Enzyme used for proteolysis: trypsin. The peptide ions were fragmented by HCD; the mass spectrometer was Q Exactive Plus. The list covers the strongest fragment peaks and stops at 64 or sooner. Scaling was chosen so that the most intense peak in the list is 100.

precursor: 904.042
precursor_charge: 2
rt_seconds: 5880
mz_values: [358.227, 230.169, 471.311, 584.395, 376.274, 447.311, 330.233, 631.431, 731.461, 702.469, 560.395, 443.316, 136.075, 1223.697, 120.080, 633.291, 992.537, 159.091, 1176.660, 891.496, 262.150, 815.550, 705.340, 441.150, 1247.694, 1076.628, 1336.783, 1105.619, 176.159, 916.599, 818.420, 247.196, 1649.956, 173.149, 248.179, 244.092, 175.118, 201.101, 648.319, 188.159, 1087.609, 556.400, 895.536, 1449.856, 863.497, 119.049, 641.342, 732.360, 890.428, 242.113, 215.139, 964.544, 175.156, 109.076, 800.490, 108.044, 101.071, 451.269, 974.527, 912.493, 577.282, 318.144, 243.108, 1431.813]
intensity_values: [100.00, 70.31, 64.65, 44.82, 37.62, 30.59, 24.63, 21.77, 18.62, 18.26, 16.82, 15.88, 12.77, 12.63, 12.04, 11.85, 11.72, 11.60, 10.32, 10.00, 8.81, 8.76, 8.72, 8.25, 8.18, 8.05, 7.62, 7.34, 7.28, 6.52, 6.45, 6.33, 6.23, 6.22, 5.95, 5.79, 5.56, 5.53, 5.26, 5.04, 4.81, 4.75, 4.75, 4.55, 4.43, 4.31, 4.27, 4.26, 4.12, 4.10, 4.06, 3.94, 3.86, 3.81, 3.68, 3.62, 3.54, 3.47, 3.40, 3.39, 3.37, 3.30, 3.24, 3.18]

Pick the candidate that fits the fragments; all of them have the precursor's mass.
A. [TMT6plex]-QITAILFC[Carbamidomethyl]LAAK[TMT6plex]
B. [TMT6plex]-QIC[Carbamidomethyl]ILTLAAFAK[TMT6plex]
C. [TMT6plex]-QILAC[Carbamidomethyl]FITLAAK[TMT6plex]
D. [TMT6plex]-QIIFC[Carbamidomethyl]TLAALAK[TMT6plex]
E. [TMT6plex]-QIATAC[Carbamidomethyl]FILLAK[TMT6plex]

D.

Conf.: 99%
Assigned peaks:
101.071: imm(Q)
120.080: imm(F)
215.139: TL internal
230.169: cleaved tag
330.233: a1
358.227: b1
376.274: y1
443.316: a2
447.311: y2
471.311: b2
556.400: a3
560.395: y3
584.395: b3
631.431: y4
702.469: y5
731.461: b4
815.550: y6
863.497: a5
891.496: b5
895.536: parent-NH3++
916.599: y7
964.544: a6
974.527: b6-H2O
992.537: b6
1076.628: y8
1087.609: b7-H2O
1105.619: b7
1176.660: b8
1223.697: y9
1247.694: b9
1336.783: y10
1431.813: b11
1449.856: y11